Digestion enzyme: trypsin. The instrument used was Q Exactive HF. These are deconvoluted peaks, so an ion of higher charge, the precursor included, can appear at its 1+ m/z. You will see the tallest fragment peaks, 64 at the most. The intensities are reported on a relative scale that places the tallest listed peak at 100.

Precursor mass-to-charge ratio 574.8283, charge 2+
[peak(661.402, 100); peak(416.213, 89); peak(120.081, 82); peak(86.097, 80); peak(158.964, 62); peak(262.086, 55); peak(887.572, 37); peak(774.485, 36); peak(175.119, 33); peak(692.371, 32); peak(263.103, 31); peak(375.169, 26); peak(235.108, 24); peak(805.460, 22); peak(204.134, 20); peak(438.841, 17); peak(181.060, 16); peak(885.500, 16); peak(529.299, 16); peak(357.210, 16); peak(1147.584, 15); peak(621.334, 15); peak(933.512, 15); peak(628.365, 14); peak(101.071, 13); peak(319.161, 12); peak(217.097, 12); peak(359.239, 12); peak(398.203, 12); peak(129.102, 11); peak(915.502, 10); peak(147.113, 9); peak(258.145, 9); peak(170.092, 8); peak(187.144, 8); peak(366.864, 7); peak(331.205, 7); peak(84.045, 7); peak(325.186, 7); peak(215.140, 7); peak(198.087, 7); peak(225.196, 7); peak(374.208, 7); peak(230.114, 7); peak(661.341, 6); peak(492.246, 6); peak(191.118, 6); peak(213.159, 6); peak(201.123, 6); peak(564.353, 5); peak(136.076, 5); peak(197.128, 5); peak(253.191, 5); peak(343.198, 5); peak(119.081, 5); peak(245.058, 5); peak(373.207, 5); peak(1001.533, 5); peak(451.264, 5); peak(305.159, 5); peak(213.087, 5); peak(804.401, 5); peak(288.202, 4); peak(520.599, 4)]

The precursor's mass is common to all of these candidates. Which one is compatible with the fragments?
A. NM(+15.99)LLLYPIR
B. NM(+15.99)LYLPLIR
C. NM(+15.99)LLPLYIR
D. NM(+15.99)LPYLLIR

C, NM(+15.99)LLPLYIR.

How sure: high, 99%
Peaks accounted for:
mz,ion
661.402,y5
86.097,L/I immonium
262.086,b2
887.572,y7
774.485,y6
175.119,y1
375.169,b3
331.205,y5^2+
198.087,b2-CH4SO
374.208,internal M(+15.99)LL
564.353,y4
136.076,Y immonium
245.058,b2-NH3
451.264,y3
288.202,y2